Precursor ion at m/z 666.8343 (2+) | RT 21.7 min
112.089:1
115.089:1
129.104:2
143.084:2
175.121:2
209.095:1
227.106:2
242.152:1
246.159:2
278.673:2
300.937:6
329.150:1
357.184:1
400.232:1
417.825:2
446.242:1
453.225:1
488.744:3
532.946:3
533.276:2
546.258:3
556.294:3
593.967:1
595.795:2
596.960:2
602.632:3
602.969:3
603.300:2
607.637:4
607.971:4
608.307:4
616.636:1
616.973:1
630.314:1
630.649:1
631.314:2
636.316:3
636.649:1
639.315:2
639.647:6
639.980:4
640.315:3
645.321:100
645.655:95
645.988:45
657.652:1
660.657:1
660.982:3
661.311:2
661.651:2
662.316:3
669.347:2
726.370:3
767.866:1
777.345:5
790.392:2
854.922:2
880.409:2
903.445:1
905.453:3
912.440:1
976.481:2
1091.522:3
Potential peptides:
#1 AAVDAKDSEAEAR (prob. 90%)
Calculated monoisotopic mass: 1331.6317 Da
Precursor mass error: +16.7 ppm
Bonds covered: 10 of 12
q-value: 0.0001
Order not fixed by the main ion series: S8-E9, A10-E11
What each peak is: immonium R-17 (112.089) | a2 (115.089) | b2 (143.084) | y1 (175.121) | b3 (242.152) | y2 (246.159) | b4 (357.184) | y4 (446.242) | y8^2 (453.225) | y9^2 (488.744) | y10^2 (546.258) | y11^2 (595.795) | y12^2 (631.314) | y6 (662.316) | y7 (777.345) | y9 (976.481)

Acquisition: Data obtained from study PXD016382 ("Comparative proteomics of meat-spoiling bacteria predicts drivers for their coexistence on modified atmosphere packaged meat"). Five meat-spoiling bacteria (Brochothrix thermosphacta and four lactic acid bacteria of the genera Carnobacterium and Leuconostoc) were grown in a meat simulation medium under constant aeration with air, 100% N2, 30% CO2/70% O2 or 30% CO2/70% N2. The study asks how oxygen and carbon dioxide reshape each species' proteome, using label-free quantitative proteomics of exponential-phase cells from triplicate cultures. Recorded for this sample: material: bacterial cells; medium: meat simulation medium; time: exponential growth phase. Enzyme: trypsin. The spectra come from Q Exactive HF-X, and fragmentation was by HCD.